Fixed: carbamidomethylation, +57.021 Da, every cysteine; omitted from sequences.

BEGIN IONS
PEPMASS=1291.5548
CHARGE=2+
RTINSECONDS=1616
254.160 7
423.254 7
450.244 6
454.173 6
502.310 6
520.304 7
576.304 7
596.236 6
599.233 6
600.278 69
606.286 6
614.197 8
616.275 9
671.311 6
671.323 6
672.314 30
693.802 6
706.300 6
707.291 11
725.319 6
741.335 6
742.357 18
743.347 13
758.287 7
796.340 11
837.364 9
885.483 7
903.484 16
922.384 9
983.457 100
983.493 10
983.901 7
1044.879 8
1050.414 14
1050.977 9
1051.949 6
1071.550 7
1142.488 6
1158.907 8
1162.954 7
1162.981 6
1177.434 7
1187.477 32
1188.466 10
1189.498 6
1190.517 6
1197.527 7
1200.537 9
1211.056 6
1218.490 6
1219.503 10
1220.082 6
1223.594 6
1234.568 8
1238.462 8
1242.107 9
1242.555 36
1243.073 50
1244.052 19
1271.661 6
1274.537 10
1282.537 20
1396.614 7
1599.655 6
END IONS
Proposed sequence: YCRPESQEHPEADPGSAAPY(+79.97)LK (prob. 90%)
Elemental formula: C108H161N30O40PS
Calculated monoisotopic mass: 2581.0945 Da
Precursor error: +0.2 ppm
Bond coverage: 10 of 21
From protein: Signal transducer and activator of transcription 3 (STAT3, P40763)
Protein positions: 686-707
Measured neutral mass: 2581.095 Da
Peak identities: int RP = 254.160, int PY(+79.97)L = 454.173, y4 = 600.278, y5 = 671.311, b5 = 706.300, b11²⁺ = 707.291, y6-NH3 = 725.319, y6 = 742.357, y9 = 983.457, b8 = 1050.414, y19²⁺ = 1051.949, b9 = 1187.477, b21²⁺ = 1218.490, p-H3PO4²⁺ = 1242.555, p-H2O²⁺ = 1282.537, b13 = 1599.655

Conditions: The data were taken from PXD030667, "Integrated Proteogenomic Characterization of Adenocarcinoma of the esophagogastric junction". The sample is from Homo sapiens. Enzyme: trypsin. Mass spectrometer: autoflex.